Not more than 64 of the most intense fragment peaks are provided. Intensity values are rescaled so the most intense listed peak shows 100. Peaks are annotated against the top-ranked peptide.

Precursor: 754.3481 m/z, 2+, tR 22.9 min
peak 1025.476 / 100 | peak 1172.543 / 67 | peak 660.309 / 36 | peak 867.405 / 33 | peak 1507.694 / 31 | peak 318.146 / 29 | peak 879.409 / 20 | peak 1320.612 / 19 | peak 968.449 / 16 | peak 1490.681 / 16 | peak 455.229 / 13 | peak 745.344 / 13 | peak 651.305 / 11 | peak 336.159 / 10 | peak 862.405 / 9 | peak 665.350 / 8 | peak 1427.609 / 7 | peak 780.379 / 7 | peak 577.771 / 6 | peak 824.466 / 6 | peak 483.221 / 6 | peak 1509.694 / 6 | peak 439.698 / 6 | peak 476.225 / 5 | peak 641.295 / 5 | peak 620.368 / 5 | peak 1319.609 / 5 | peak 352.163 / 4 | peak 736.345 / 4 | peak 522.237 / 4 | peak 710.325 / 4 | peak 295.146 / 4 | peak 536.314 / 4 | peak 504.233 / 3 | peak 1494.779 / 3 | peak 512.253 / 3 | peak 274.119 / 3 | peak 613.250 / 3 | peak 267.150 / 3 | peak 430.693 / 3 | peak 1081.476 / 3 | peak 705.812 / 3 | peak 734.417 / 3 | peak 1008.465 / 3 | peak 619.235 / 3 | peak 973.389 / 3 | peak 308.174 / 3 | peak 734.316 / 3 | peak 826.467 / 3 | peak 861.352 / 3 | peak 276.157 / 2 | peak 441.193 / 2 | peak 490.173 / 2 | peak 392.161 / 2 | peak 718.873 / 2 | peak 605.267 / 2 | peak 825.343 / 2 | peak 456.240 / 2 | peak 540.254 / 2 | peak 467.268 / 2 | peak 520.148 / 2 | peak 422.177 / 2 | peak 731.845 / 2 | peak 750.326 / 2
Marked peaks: 276.157 is y2 +EK, 536.314 is y4 +FI, 665.350 is y5 +E, 780.379 is y6 +D, 867.405 is y7 +S, 968.449 is y8 +T, 1025.476 is y9 +G, 1172.543 is y10 +F, 1319.609 is y11 +F, 660.309 is y11^2+, 336.159 is b3 +STF, 483.221 is b4 +F, 540.254 is b5 +G, 641.295 is b6 +T, 476.225 is y8-17^2+, 1008.465 is y9-17, 504.233 is y9-18^2+, 577.771 is y10-18^2+, 651.305 is y11-18^2+, 318.146 is b3-18, 522.237 is b5-18, 710.325 is b7-18, 825.343 is b8-18, 455.229 is a4, 512.253 is a5, 745.344 is prec-18^2+, 1507.694 is prec, 267.150 is int FF-28, 295.146 is int FF, 352.163 is int FFG
Sequence: STFFGTSDEFIEK
Confidence: 0.99
Modifications: none
Calculated monoisotopic mass: 1506.6878 Da
Error: -4.1 ppm
Backbone bonds with an ion: 9 of 12
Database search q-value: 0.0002
Protein match: Sorting nexin-11 (SNX11, Q9Y5W9)
Observed mass: 1506.682 Da

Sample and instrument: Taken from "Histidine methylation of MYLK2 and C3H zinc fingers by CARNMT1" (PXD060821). Species in the dataset: Caenorhabditis elegans and Homo sapiens. Sample conditions: strain: Flp-In T-REx 293 (HEK293-derived). Protein cleavage by trypsin. MS/MS acquired on timsTOF Pro.